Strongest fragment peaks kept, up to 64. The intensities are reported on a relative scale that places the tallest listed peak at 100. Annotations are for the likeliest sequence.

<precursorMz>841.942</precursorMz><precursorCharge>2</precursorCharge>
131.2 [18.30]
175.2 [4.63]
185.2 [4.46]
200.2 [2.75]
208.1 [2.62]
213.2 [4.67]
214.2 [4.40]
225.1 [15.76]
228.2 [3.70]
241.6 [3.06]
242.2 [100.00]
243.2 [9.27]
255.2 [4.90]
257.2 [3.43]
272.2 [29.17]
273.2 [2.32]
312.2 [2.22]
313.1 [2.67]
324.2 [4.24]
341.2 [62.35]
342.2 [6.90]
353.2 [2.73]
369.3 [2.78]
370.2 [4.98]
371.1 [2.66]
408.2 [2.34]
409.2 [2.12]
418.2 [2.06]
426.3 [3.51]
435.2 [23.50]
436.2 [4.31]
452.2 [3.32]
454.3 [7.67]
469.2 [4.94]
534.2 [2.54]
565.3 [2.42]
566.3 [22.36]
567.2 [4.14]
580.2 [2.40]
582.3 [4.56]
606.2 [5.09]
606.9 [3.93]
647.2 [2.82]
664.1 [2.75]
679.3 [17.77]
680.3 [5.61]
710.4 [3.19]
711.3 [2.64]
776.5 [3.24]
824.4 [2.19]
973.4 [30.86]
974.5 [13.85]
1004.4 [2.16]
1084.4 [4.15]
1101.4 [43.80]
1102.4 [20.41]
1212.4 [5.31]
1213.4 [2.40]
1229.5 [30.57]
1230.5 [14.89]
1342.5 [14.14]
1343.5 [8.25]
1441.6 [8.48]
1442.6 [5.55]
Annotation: y1 at 175.2, y2 at 272.2, y3 at 435.2, y4 at 566.3, y5 at 679.3, y7 at 973.4, y8 at 1101.4, y9 at 1229.5, y10 at 1342.5, y11 at 1441.6, b2 at 242.2, b3 at 341.2, b4 at 454.3, b5 at 582.3, b6 at 710.4, b8 at 1004.4, y2-NH3 at 255.2, y3-NH3 at 418.2, y8-NH3 at 1084.4, y9-NH3 at 1212.4, b2-NH3 at 225.1, b3-NH3 at 324.2, b5-NH3 at 565.3, a3 at 313.1, a4 at 426.3, y4 M+1 at 567.2, y5 M+1 at 680.3, y7 M+1 at 974.5, y8 M+1 at 1102.4, y9-NH3 M+1 at 1213.4, y9 M+1 at 1230.5, y10 M+1 at 1343.5, y11 M+1 at 1442.6
Potential peptides:
#1 LQVLQQMYIMYPR (prob. 0.99)
Share of listed intensity explained: 81%
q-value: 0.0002
From protein: Integrator complex subunit 1 (IntS1, Q9W1C5)
Protein positions: 1621-1633
Organism: Drosophila melanogaster

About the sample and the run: Organisms in this study: Drosophila melanogaster and Homo sapiens. Proteins were proteolysed with trypsin. The instrument used was Orbitrap Fusion. Fragment m/z values are accurate only to about 0.5.